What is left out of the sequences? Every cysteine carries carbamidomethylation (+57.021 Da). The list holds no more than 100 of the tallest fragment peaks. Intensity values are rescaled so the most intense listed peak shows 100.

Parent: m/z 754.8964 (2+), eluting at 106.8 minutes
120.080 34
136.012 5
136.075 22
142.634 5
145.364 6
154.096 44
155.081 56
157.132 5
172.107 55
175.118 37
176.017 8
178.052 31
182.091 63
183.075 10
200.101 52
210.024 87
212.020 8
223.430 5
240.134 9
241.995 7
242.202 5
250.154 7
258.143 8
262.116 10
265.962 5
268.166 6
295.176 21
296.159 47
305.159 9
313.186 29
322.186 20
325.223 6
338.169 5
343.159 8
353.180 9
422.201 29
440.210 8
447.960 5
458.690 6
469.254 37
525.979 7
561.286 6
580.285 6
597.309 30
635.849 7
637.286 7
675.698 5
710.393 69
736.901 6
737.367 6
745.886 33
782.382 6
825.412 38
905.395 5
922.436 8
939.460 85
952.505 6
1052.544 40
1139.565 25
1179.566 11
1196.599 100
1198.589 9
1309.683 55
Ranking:
1. QALGSLNDLQFFR (prob. 99%)
Mods: none
Chemical formula: C68H105N19O20
Mass error: -0.1 ppm
Bonds covered: 11 of 12
From protein: Zinc-alpha-2-glycoprotein (AZGP1, P25311)
Location: 48-60
Species: Homo sapiens
Neutral mass: 1507.778 Da
Cleavage: one end was not made by the enzyme
Fragment ions:
F immonium	120.080
a2	172.107
y1	175.118
b2-H2O	182.091
b2-NH3	183.075
b2	200.101
internal LGS-H2O	240.134
internal LGS	258.143
b3-H2O	295.176
b3-NH3	296.159
y2-NH3	305.159
b3	313.186
y2	322.186
internal LND	343.159
b4-NH3	353.180
b5-NH3	440.210
y3	469.254
y9-H2O^2+	561.286
y4-NH3	580.285
y4	597.309
y5	710.393
precursor-H2O^2+	745.886
y6	825.412
y7-NH3	922.436
y7	939.460
y8	1052.544
y9	1139.565
y10-NH3	1179.566
y10	1196.599
y11	1309.683

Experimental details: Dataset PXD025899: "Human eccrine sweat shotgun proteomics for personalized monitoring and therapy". Sample species: Homo sapiens. The sample: run type: pooled QC. The proteins were cleaved with trypsin. Instrument used: Q Exactive Plus. Fragmentation used: HCD.